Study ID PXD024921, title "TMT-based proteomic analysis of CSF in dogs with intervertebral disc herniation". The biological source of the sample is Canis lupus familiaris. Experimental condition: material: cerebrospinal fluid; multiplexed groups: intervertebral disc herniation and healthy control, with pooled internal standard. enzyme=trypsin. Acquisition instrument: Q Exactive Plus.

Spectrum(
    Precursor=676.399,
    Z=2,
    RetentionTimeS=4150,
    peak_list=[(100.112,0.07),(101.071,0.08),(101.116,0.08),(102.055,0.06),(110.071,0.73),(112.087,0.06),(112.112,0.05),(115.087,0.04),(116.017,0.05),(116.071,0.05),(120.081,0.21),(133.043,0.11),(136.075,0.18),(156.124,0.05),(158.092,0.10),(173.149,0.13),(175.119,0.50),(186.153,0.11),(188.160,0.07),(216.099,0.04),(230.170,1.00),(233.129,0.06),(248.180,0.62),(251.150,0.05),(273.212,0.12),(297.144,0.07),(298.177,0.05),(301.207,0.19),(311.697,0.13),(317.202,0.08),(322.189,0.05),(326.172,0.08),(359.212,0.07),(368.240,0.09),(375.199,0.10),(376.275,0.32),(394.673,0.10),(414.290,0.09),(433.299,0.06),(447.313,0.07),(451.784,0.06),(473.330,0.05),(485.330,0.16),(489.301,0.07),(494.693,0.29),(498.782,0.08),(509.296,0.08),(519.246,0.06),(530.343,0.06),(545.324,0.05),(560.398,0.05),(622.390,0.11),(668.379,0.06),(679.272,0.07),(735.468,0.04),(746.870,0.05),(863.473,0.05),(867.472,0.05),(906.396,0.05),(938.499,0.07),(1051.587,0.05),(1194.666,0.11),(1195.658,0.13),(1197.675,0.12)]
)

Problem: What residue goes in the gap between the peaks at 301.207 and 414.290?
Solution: Peak-to-peak difference 113.083; matches leucine or isoleucine (L/I), residue mass 113.084.

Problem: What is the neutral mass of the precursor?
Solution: Applying (m/z − 1.00728) × 2 yields 1350.783 Da.

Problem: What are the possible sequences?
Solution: (+229.16)-ALAHLLEAER
Reliability: very high, 99%
Alternative assignments: none in contention

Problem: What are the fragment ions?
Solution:
m/z 102.055: E immonium
m/z 110.071: H immonium
m/z 112.087: R-NH3 immonium
m/z 158.092: y1-NH3
m/z 175.119: y1
m/z 230.170: intact tag
m/z 273.212: a1
m/z 301.207: b1
m/z 322.189: int. LAH
m/z 368.240: b5++
m/z 375.199: y3
m/z 414.290: b2
m/z 485.330: b3
m/z 489.301: b7++
m/z 622.390: b4
m/z 735.468: b5
m/z 867.472: y7
m/z 938.499: y8
m/z 1051.587: y9

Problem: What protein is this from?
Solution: Proprotein convertase subtilisin/kexin type 1 inhibitor (A0A8C0N063), residues 230 to 239.

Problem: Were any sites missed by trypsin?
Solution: No missed cleavages.